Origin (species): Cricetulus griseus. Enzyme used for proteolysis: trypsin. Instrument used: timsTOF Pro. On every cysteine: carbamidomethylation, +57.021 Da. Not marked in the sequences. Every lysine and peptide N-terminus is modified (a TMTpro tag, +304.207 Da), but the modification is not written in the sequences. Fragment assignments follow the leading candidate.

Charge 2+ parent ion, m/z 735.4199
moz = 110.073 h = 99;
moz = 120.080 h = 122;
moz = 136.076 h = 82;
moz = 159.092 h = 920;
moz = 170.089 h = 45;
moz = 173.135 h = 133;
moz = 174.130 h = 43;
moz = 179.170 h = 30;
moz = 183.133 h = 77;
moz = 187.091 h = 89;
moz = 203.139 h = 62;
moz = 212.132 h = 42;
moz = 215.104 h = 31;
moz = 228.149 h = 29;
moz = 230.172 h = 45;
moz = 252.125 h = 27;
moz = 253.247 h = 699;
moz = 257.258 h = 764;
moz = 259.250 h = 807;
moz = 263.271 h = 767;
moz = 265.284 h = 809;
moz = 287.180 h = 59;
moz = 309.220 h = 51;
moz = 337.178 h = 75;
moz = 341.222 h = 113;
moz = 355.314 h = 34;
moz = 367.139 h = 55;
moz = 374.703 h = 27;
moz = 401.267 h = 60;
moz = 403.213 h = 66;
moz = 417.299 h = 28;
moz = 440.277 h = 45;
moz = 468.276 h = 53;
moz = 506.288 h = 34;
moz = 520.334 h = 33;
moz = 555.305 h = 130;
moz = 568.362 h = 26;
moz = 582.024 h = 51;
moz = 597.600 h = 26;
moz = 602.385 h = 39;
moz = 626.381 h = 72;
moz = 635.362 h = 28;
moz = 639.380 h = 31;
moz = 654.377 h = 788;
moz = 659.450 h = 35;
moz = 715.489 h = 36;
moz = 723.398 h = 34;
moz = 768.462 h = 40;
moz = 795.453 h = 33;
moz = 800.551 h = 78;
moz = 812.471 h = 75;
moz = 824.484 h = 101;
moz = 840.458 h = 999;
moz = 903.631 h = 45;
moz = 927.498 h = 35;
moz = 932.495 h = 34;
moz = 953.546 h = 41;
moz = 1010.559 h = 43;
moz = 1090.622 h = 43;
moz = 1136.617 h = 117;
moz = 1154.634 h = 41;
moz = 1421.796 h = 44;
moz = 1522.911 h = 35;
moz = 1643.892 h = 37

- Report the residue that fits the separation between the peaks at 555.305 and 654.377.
  With a residue mass of 99.068, valine (V) matches the gap of 99.072.

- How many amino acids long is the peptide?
  Residues: 11.

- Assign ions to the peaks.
  203.139,y2+
468.276,b1+
555.305,b2+
654.377,b3+
840.458,b4+
953.546,b5+
1010.559,b6+
1154.634,b8+
1136.617,b8-H2O+
440.277,a1+
626.381,a3+
136.076,imm Y
159.092,imm W

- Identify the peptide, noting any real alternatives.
  YSVWIGGSILA
Confidence: very high

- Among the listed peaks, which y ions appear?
  y2.